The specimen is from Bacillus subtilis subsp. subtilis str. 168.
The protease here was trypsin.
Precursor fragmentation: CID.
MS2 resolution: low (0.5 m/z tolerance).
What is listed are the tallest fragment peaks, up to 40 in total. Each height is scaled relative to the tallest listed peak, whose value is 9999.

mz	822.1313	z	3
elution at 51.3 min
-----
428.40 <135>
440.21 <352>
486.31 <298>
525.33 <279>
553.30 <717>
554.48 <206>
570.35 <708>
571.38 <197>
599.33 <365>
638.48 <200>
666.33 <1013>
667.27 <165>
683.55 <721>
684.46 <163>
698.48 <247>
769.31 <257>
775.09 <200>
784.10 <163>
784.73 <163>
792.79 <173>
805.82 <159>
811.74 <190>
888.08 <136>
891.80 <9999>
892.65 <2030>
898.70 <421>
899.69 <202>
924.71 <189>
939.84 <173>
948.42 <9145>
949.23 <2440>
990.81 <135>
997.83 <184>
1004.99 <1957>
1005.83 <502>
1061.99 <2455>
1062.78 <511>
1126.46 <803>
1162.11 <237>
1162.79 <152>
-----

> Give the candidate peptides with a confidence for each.
AAAENIIPTSTGAAKAVSLVLPELK [very strong]

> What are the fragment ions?
b5-NH3 (440.21), y4 (486.31), b6-NH3 (553.30), b6-NH3 isotope (554.48), b6 (570.35), b6 isotope (571.38), b7-NH3 (666.33), b7-NH3 isotope (667.27), b7 (683.55), b7 isotope (684.46), y18^2 (891.80), y8 (898.70), y8 isotope (899.69), y19^2 (948.42), y20^2 (1004.99), y21^2 (1061.99), y22^2 or b12 (1126.46)

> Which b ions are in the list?
b6 and b7.

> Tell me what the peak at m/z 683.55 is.
The ion b7 accounts for m/z 683.55: the first 7 residues (AAAENII), charge 1+.

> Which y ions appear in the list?
y4, y8, y18, y19, y20 and y21.